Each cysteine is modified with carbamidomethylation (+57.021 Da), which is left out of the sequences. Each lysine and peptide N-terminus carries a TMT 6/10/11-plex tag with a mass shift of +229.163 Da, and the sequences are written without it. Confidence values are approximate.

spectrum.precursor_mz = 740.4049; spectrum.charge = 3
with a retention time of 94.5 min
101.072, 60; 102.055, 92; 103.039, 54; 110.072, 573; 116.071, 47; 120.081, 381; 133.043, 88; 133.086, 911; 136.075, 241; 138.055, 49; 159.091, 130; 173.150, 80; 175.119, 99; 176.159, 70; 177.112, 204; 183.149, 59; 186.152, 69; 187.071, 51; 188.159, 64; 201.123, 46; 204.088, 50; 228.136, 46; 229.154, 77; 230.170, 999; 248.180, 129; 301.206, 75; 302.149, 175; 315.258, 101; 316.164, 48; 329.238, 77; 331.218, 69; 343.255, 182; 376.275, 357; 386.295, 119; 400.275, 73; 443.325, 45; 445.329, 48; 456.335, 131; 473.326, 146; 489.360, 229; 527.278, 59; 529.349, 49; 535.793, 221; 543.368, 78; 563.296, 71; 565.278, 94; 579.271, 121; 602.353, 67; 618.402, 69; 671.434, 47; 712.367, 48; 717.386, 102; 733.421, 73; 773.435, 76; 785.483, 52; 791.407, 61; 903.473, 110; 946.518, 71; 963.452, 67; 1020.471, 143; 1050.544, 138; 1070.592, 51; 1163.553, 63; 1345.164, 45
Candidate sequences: {"ILSQNNNGVFSVDVTNLR": 0.99}
PTMs: only the fixed ones
Molecular formula: C93[13C]4H160N27[15N]O31
Calculated mass: 2218.1909 Da
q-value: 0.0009
Stretches of unproven order: N6-G8, S11-V12, V14-L17
Peak identities: 175.119 is y1, 602.353 is y5, 717.386 is y6, 903.473 is y8, 1050.544 is y9, 343.255 is b1, 456.335 is b2, 543.368 is b3, 671.434 is b4, 785.483 is b5, 1070.592 is b8, 315.258 is a1, 101.072 is imm(Q), 120.081 is imm(F), 230.170 is cleaved tag

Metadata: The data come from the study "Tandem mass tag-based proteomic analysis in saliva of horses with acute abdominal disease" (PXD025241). Source species: Equus caballus. Sample details: material: saliva; mixed conditions: acute abdominal disease and healthy horses with pooled internal standard. Cleavage enzyme: trypsin. Data acquired on Q Exactive Plus.